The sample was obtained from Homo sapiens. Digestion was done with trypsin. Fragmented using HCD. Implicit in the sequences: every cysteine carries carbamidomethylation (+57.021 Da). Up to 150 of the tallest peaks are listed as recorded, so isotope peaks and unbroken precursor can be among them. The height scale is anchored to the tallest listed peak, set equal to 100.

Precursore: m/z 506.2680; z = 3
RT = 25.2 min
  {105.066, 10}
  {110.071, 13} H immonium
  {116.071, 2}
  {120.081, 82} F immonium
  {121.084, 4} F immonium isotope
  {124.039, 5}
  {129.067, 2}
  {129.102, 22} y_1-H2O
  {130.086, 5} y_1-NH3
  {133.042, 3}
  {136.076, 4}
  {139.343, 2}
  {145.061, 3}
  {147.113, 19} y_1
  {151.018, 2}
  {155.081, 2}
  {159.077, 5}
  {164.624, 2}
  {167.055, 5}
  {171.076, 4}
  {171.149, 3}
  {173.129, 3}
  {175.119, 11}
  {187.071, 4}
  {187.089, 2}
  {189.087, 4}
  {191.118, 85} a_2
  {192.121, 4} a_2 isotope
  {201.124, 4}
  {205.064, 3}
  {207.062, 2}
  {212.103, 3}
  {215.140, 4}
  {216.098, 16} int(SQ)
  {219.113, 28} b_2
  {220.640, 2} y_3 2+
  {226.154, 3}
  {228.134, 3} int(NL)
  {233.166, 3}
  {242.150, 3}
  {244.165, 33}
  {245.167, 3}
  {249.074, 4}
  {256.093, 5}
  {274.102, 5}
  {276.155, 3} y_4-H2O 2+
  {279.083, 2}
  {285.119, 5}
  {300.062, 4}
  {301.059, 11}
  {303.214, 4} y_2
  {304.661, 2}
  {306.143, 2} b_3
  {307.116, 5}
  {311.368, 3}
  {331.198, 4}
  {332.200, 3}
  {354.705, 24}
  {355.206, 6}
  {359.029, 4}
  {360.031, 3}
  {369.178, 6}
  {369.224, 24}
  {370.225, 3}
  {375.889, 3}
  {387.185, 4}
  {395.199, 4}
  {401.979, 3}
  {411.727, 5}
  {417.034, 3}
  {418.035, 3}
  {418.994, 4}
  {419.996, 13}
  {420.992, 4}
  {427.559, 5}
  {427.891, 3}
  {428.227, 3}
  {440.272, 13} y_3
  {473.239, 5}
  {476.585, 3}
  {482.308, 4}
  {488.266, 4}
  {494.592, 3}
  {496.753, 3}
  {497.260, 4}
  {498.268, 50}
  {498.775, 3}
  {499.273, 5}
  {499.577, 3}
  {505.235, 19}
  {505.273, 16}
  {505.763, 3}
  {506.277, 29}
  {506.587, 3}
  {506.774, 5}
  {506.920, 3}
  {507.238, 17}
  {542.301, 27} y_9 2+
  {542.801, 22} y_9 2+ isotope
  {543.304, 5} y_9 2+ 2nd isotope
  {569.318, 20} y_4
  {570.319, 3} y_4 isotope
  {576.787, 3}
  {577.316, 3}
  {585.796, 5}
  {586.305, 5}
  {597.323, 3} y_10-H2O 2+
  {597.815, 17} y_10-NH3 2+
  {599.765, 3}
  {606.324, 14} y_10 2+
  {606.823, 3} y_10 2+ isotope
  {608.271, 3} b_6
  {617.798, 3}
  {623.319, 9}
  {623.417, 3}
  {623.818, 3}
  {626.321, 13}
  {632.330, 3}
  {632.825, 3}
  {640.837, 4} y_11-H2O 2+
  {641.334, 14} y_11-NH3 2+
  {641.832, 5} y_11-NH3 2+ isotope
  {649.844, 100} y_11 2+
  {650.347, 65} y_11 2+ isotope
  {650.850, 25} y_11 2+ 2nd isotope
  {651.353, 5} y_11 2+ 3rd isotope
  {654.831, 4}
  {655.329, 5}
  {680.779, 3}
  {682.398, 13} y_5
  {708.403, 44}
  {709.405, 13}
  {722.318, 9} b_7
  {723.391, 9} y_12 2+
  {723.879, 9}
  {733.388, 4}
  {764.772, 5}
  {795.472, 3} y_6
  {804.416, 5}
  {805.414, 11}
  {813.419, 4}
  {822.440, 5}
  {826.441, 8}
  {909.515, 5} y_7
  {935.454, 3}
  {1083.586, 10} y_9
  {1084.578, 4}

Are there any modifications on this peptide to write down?
Nope.

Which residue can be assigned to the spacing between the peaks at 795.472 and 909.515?
Subtraction gives 114.043, which matches the residue mass of asparagine (N) (114.043).

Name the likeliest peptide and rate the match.
AFSQSSNLIEHRK
Posterior probability: 0.99

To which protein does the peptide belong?
Zinc finger protein 70 (ZNF70, Q9UC06), residues 316 to 328.